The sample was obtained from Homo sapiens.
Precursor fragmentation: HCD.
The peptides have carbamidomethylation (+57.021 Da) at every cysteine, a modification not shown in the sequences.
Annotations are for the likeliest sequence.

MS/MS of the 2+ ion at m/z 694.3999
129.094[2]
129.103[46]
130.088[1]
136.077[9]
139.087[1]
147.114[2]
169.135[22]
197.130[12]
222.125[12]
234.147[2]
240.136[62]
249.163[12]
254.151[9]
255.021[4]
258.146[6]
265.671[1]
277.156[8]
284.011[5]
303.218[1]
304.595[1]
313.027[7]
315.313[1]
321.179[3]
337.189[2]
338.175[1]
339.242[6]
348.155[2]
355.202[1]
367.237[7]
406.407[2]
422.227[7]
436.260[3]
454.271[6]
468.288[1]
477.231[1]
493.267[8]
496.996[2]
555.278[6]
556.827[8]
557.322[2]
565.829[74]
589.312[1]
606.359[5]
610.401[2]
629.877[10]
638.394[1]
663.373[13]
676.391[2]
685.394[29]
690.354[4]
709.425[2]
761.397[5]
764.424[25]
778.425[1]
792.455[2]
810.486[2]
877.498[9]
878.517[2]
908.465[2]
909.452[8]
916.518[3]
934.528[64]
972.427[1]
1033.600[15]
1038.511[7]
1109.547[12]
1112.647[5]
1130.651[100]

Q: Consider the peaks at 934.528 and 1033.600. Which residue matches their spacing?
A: The two peaks differ by 99.072; this matches valine (V), residue mass 99.068.

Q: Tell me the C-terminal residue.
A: K (lysine).

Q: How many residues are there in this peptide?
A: Length: 14 residues.

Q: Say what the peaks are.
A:
m/z 147.114: y(1)
m/z 234.147: y(2)
m/z 321.179: y(3)
m/z 422.227: y(4)
m/z 493.267: y(5)
m/z 663.373: y(7)
m/z 764.424: y(8)
m/z 877.498: y(9)
m/z 934.528: y(10)
m/z 1033.600: y(11)
m/z 1130.651: y(12)
m/z 565.829: y(12) 2+
m/z 629.877: y(13) 2+
m/z 258.146: b(2)
m/z 355.202: b(3)
m/z 454.271: b(4)
m/z 129.103: y(1)-H2O
m/z 130.088: y(1)-NH3
m/z 916.518: y(10)-H2O
m/z 1112.647: y(12)-H2O
m/z 556.827: y(12)-H2O 2+
m/z 557.322: y(12)-NH3 2+
m/z 240.136: b(2)-H2O
m/z 337.189: b(3)-H2O
m/z 338.175: b(3)-NH3
m/z 436.260: b(4)-H2O
m/z 606.359: b(6)-H2O
m/z 685.394: precursor-H2O 2+
m/z 169.135: PV-CO internal
m/z 197.130: PV internal
m/z 254.151: PVG internal
m/z 367.237: PVGL internal
m/z 468.288: PVGLT internal

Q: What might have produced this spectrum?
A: Q(deam)KPVGLTGLATSSK
Confidence in the match: confident, 99%
Other contenders: none close

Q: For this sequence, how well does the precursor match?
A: The m/z calculates to 694.3932, so the error is +9.7 ppm.